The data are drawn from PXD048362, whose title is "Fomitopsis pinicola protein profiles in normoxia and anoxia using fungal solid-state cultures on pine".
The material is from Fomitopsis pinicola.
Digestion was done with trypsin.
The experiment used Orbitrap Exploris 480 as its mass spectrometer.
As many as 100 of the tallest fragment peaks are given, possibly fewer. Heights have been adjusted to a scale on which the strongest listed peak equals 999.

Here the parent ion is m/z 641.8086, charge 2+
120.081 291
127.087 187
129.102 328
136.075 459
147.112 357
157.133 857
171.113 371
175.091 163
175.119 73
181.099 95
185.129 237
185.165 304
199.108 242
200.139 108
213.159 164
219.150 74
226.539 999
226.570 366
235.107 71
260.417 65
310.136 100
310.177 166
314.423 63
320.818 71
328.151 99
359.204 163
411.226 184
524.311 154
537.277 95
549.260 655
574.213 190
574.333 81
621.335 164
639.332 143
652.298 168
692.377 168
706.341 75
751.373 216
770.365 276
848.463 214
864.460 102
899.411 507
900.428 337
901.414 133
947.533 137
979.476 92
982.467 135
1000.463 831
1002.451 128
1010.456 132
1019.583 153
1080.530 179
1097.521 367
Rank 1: AMTDLVDAYQR (0.90)
Chemical formula: C54H87N15O19S
Mass error: +0.2 ppm
Matched intensity: 12%
Backbone bonds with an ion: 7 of 10
Neutral mass: 1281.603 Da
Fragment matches: 136.075 [immonium Y], 751.373 [y6], 1080.530 [y9], 652.298 [y5], 175.091 [a2], 864.460 [y7], 537.277 [y4], 979.476 [y8], 175.119 [y1]
Apparently also in the isolation window: AIPTEMDLTYK (2+), giving 147.112 [y1], 185.129 [b2], 310.177 [y2], 411.226 [y3], 639.332 [y5], 899.411 [y7], 1000.463 [y8], 1097.521 [y9]